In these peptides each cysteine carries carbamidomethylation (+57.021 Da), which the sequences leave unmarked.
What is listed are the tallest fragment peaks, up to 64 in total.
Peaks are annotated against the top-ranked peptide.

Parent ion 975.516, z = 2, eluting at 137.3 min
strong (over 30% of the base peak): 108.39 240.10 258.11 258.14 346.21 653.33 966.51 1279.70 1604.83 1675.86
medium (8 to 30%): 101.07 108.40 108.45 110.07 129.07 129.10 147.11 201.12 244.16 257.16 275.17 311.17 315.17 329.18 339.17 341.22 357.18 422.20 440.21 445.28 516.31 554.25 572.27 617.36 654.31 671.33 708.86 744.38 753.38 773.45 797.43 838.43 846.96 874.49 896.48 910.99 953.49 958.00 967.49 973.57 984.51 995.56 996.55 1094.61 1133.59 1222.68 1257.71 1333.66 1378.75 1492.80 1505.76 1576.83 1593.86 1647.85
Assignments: no assignments
Peptide: unidentified
Observed mass: 1949.017 Da

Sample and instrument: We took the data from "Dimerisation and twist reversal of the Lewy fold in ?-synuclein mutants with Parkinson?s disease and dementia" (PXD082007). Organism of origin: Homo sapiens. The sample: material: brain; extract: sarkosyl-insoluble fraction; method: label-free LC-MS/MS, Q Exactive Plus. Proteins were subjected to digestion with trypsin. Fragmentation was done with HCD.